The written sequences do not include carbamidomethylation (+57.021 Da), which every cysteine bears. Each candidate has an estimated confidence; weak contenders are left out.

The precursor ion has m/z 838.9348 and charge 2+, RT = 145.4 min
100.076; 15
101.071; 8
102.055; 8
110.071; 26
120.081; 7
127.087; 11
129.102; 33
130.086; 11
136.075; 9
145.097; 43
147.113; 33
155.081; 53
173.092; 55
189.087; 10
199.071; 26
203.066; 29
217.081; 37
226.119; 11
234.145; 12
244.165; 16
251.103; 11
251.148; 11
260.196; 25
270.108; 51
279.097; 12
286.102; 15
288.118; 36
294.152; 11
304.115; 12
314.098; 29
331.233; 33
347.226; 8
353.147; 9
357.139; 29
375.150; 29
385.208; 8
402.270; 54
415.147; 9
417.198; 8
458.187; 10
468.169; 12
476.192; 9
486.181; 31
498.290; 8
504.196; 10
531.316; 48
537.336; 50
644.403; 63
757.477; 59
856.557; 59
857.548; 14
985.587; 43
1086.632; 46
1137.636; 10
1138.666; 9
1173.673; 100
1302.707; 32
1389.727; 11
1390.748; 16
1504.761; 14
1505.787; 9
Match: none found
Neutral mass: 1675.855 Da

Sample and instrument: The peptides come from proteins digested with trypsin. Which instrument? Q Exactive.